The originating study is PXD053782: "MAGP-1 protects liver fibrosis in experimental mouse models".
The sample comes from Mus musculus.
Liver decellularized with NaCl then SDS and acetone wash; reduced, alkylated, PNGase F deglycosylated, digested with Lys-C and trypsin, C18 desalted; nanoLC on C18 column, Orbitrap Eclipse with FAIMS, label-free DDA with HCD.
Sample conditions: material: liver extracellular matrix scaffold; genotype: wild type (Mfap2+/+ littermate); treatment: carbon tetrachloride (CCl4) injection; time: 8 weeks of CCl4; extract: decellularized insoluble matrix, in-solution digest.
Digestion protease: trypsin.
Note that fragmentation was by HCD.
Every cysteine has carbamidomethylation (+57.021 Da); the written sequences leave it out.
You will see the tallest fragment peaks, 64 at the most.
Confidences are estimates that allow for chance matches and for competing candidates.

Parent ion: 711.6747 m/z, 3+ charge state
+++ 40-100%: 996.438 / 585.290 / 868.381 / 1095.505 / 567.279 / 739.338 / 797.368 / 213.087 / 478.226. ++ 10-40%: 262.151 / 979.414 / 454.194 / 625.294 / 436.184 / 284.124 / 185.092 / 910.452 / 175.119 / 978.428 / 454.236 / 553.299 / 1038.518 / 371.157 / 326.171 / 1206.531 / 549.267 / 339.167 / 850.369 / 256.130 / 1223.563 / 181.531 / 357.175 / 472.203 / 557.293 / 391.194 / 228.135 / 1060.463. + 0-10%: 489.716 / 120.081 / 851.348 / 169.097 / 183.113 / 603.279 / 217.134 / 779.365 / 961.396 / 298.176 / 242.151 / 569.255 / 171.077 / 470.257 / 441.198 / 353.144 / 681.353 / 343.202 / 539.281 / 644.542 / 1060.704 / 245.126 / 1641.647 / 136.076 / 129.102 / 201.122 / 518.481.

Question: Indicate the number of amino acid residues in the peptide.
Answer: Residue count: 19.

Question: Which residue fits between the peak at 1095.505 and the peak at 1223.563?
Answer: The separation is 128.058, consistent with glutamine (Q) at residue mass 128.059.

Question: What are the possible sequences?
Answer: DPASTLPDIQVQENFSESR (high)

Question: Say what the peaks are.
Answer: {"immonium F": 120.08, "internal-PA": 169.10, "y1": 175.12, "a2": 185.09, "b2": 213.09, "internal-QV": 228.14, "internal-IQ": 242.15, "y2-NH3": 245.13, "a3": 256.13, "y2": 262.15, "b3": 284.12, "internal-LPD": 326.17, "b4-H2O": 353.14, "internal-DIQ": 357.18, "b4": 371.16, "y3": 391.19, "b5-H2O": 454.19, "b5": 472.20, "y4": 478.23, "y8-H2O++": 489.72, "internal-PDIQV": 553.30, "a6": 557.29, "b6-H2O": 567.28, "b6": 585.29, "y10-H2O++": 603.28, "y5": 625.29, "internal-PDIQVQ": 681.35, "y6": 739.34, "b8-H2O": 779.37, "b8": 797.37, "y7-H2O": 850.37, "y7-NH3": 851.35, "y7": 868.38, "b9": 910.45, "y8-H2O": 978.43, "y8-NH3": 979.41, "y8": 996.44, "b10": 1038.52, "y9": 1095.51, "y10-NH3": 1206.53, "y10": 1223.56}

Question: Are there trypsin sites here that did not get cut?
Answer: Missed cleavages: none.

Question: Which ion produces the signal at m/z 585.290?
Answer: The signal at m/z 585.290 corresponds to b6, namely the first 6 residues (DPASTL), charge 1+.